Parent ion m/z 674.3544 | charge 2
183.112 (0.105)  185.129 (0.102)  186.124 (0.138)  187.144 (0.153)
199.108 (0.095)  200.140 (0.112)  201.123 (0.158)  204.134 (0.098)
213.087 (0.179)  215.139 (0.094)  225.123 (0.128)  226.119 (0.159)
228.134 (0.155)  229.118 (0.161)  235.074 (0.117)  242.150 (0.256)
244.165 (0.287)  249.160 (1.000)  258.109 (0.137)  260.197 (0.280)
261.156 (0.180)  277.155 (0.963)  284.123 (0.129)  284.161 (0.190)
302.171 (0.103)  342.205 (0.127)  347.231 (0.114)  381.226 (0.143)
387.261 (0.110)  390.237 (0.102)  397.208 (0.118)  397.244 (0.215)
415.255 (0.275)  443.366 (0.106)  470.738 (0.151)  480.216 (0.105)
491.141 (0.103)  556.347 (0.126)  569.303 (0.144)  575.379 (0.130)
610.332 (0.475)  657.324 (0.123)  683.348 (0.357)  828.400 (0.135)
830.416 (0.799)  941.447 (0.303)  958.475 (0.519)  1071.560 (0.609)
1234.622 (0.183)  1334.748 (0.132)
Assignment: IYLQFNTSHPK
Estimated confidence: secure
Not ruled out: none
Mods: none
Calculated monoisotopic mass: 1346.6983 Da
Matched intensity: 52%
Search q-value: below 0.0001
Taxon: Chlorobaculum tepidum
Precursor neutral mass: 1346.694 Da
Residues the ladder does not order: T7-S8, P10-K11
What each peak is:
183.112 (0.105)(?)  185.129 (0.102)(?)  186.124 (0.138)(?)  187.144 (0.153)(?)
199.108 (0.095)(?)  200.140 (0.112)(?)  201.123 (0.158)(?)  204.134 (0.098)(?)
213.087 (0.179)(?)  215.139 (0.094)(?)  225.123 (0.128)(?)  226.119 (0.159)(?)
228.134 (0.155)(?)  229.118 (0.161)(?)  235.074 (0.117)(?)  242.150 (0.256)(LQ internal)
244.165 (0.287)(y2)  249.160 (1.000)(a2)  258.109 (0.137)(?)  260.197 (0.280)(?)
261.156 (0.180)(?)  277.155 (0.963)(b2)  284.123 (0.129)(?)  284.161 (0.190)(?)
302.171 (0.103)(?)  342.205 (0.127)(?)  347.231 (0.114)(?)  381.226 (0.143)(y3)
387.261 (0.110)(?)  390.237 (0.102)(b3)  397.208 (0.118)(?)  397.244 (0.215)(?)
415.255 (0.275)(?)  443.366 (0.106)(?)  470.738 (0.151)(y8-H2O(2+))  480.216 (0.105)(?)
491.141 (0.103)(?)  556.347 (0.126)(?)  569.303 (0.144)(y5)  575.379 (0.130)(?)
610.332 (0.475)(?)  657.324 (0.123)(?)  683.348 (0.357)(y6)  828.400 (0.135)(?)
830.416 (0.799)(y7)  941.447 (0.303)(y8-NH3)  958.475 (0.519)(y8)  1071.560 (0.609)(y9)
1234.622 (0.183)(y10)  1334.748 (0.132)(?)

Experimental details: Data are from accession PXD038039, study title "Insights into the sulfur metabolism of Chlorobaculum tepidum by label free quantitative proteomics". Origin (species): Chlorobaculum tepidum TLS. Conditions of this sample: material: whole cell lysate; time: 40 hours post incubation. Peptides were produced with trypsin as the protease. Peptides were fragmented with HCD.